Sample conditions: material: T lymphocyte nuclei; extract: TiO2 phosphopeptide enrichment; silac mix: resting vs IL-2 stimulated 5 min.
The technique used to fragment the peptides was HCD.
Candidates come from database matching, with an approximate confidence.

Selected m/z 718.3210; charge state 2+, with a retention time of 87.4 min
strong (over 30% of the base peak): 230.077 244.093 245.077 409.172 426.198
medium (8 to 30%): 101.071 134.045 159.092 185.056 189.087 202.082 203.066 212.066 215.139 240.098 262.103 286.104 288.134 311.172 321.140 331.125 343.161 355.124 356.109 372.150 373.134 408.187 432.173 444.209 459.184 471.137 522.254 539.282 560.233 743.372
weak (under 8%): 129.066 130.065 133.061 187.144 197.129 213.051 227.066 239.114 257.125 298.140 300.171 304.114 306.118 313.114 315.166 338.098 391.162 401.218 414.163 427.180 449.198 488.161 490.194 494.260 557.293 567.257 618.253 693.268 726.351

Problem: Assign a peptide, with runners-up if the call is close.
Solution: DNLTLWTSDQQD (0.99)

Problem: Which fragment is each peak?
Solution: 134.045 = y1, 262.103 = y2, 693.268 = y6, 230.077 = b2, 343.161 = b3, 444.209 = b4, 557.293 = b5, 743.372 = b6, 244.093 = y2-H2O, 245.077 = y2-NH3, 372.150 = y3-H2O, 373.134 = y3-NH3, 488.161 = y4-NH3, 212.066 = b2-H2O, 213.051 = b2-NH3, 426.198 = b4-H2O, 427.180 = b4-NH3, 539.282 = b5-H2O, 726.351 = b6-NH3, 202.082 = a2, 315.166 = a3, 185.056 = SD-H2O internal, 187.144 = LT-CO internal, 189.087 = TS internal, 197.129 = LT-H2O internal, 203.066 = SD internal, 215.139 = LT internal, 257.125 = QQ internal, 286.104 = TSD-H2O internal, 288.134 = WT internal, 300.171 = LW internal, 304.114 = TSD internal, 313.114 = SDQ-H2O internal, 331.125 = SDQ internal, 401.218 = TLW internal, 432.173 = TSDQ internal, 459.184 = SDQQ internal, 490.194 = WTSD internal, 101.071 = Imm-Q, 159.092 = Imm-W

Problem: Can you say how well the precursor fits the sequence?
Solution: Theoretical m/z = 718.3204, thus error = +0.8 ppm.